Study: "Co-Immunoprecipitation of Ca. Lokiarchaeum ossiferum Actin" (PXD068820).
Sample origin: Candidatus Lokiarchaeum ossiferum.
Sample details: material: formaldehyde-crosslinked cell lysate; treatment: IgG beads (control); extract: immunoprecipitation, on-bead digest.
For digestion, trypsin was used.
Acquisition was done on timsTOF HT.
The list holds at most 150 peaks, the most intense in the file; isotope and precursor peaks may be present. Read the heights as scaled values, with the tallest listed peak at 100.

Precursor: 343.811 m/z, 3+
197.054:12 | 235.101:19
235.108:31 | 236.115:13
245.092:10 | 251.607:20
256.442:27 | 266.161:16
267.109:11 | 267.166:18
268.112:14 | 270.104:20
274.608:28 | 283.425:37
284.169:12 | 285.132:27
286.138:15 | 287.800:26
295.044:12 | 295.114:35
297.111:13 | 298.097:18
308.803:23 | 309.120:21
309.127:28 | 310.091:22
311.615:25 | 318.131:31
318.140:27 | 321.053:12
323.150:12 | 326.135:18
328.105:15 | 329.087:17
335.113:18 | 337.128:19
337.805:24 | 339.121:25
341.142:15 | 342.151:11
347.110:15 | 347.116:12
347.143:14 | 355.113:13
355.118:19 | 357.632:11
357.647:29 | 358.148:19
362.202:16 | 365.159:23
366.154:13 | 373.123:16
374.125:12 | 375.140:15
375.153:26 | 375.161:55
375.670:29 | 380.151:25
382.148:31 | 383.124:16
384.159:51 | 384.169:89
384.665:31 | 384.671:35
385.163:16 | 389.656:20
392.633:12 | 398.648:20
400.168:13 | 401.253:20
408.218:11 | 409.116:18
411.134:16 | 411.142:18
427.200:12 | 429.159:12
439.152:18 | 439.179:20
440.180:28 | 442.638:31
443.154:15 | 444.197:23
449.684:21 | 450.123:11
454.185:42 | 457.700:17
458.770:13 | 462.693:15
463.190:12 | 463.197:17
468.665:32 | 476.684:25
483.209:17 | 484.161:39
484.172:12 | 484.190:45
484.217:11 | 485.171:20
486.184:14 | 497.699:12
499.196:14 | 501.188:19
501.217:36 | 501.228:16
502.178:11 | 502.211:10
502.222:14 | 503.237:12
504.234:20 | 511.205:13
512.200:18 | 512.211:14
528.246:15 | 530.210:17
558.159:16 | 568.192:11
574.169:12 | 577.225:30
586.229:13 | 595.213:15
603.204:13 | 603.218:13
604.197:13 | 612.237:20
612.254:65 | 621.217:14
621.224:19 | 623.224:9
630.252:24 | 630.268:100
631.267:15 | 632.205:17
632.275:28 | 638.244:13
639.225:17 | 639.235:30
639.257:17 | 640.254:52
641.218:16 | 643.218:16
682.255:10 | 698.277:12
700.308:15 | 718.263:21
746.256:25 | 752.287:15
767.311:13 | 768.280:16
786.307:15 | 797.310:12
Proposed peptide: DFHEGC[+57.0215]HK, probability 0.99
Modifications: carbamidomethylation on C6
Intensity explained: 24%
Species: Candidatus Lokiarchaeum
Precursor neutral mass: 1028.411 Da
Residues whose order the peaks leave open: H7-K8
Assignments: 235.108 [a(2)], 245.092 [b(2)-18], 266.161 [y(2)-18], 284.169 [y(2)], 337.805 [prec-18(3+)], 355.118 [internal GC[+57.0215]H], 375.161 [y(6)-18(2+)], 382.148 [b(3)-18], 384.169 [y(6)(2+)], 384.671 [y(6)(2+)+i], 400.168 [b(3)], 444.197 [y(3)], 457.700 [y(7)(2+)], 484.161 [internal HEGC[+57.0215]], 484.190 [y(4)-17], 501.228 [y(4)], 586.229 [b(5)], 612.254 [y(5)-18], 630.268 [y(5)], 631.267 [y(5)+i], 718.263 [a(6)], 746.256 [b(6)], 767.311 [y(6)]